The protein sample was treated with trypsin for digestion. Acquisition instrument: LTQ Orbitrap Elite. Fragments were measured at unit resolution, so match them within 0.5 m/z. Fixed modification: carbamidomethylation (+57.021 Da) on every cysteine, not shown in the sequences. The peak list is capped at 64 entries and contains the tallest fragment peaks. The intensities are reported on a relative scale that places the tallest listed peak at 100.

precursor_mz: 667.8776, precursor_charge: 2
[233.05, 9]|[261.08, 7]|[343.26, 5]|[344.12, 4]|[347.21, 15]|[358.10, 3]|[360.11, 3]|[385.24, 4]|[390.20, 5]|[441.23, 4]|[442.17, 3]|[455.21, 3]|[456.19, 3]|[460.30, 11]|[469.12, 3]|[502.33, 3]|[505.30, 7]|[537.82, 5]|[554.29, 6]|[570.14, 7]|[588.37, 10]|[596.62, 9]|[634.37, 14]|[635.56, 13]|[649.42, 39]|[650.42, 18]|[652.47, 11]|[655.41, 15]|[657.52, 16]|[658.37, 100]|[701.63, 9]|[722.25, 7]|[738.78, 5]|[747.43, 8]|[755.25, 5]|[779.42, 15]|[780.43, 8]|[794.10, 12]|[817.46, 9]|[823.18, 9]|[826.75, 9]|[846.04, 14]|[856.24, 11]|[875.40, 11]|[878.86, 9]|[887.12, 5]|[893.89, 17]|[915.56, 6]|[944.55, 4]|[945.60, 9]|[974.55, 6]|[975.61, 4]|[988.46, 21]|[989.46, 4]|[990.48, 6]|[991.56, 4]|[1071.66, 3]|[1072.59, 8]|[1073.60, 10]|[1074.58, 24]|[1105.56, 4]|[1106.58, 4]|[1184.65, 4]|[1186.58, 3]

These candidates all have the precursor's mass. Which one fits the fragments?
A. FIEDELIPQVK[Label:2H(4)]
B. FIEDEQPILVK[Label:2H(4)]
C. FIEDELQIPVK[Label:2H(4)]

The answer is C.

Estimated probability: 99%
Explained peaks:
- 233.05: a2
- 261.08: b2
- 347.21: y3
- 390.20: b3
- 460.30: y4
- 505.30: b4
- 537.82: y9++
- 588.37: y5
- 634.37: b5
- 701.63: y6
- 747.43: b6
- 875.40: b7
- 945.60: y8
- 988.46: b8
- 989.46: b8 iso1
- 1074.58: y9
- 1184.65: b10